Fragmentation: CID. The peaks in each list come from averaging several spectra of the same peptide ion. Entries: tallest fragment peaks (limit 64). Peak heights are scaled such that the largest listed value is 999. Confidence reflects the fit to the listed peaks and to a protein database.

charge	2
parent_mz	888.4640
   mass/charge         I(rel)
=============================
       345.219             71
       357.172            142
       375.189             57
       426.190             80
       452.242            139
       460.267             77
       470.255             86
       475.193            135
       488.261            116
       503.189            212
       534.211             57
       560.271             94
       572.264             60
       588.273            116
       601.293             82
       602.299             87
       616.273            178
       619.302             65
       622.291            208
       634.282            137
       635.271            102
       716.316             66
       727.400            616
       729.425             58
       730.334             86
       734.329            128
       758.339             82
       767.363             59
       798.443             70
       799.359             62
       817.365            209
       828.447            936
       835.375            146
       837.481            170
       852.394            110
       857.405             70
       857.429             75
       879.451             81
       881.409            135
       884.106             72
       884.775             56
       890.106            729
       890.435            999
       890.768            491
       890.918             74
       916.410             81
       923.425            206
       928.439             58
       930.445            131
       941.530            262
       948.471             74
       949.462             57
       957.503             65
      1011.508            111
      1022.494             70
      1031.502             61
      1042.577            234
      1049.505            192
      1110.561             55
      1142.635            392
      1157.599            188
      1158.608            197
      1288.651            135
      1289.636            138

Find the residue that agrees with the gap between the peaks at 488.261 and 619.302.
The gap equals 131.041 and corresponds to methionine (M), which has a residue mass of 131.040.

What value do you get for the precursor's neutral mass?
1774.913 Da; that is (m/z − 1.00728) times 2.

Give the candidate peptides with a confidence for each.
- SISSLMDTITPADVGLR [0.99]

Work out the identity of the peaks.
y3 at 345.219, y7 at 727.400, y8 at 828.447, y9 at 941.530, y10 at 1042.577, y11 at 1157.599, y12 at 1288.651, b5 at 488.261, b6 at 619.302, b7 at 734.329, b8 at 835.375, b10 at 1049.505, b4-H2O at 357.172, b5-H2O at 470.255, b6-H2O at 601.293, b7-H2O at 716.316, b8-H2O at 817.365, b9-H2O at 930.445, b10-H2O at 1031.502, a5 at 460.267, precursor-H2O²⁺ at 879.451, y11 13C at 1158.608, y12 13C at 1289.636